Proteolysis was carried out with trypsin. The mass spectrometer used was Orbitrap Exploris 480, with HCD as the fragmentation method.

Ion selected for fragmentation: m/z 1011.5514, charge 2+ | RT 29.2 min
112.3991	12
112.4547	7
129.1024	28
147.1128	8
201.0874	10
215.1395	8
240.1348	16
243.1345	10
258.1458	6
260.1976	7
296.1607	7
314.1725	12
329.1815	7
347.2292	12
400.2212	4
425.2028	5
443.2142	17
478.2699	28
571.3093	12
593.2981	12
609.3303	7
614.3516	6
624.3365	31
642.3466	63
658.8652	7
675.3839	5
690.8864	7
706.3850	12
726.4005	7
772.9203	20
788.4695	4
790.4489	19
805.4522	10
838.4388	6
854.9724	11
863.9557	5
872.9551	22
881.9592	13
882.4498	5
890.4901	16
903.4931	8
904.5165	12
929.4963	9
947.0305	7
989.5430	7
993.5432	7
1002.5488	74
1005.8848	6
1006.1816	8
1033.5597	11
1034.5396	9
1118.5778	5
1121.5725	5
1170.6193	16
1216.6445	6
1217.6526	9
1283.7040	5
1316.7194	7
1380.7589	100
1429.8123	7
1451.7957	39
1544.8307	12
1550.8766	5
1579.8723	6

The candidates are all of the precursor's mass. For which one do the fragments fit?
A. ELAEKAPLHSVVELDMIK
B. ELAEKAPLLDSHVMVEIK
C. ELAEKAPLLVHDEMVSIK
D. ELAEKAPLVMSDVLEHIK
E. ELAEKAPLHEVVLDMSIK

Best fit: E

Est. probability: 99%
Peak identities:
- y1-H2O, 129.1024
- y1, 147.1128
- internal AE, 201.0874
- a2, 215.1395
- internal EK-H2O, 240.1348
- b2, 243.1345
- internal EK, 258.1458
- y2, 260.1976
- b3-H2O, 296.1607
- b3, 314.1725
- internal AEK, 329.1815
- y3, 347.2292
- internal AEKA, 400.2212
- b4-H2O, 425.2028
- b4, 443.2142
- y4, 478.2699
- b5, 571.3093
- y5, 593.2981
- b11(2+), 609.3303
- a6, 614.3516
- b6-H2O, 624.3365
- b6, 642.3466
- b12(2+), 658.8652
- internal PLHEVV, 675.3839
- y12(2+), 690.8864
- y6, 706.3850
- y13(2+), 726.4005
- b14(2+), 772.9203
- y14(2+), 790.4489
- y7, 805.4522
- b15(2+), 838.4388
- y15(2+), 854.9724
- b16-H2O(2+), 872.9551
- b16(2+), 881.9592
- y16(2+), 890.4901
- y8, 904.5165
- b17-H2O(2+), 929.4963
- y17(2+), 947.0305
- b9, 989.5430
- prec-H2O(2+), 1002.5488
- y9, 1033.5597
- b10, 1118.5778
- y10, 1170.6193
- b11, 1217.6526
- y11, 1283.7040
- b12, 1316.7194
- y12, 1380.7589
- b13, 1429.8123
- y13, 1451.7957
- b14, 1544.8307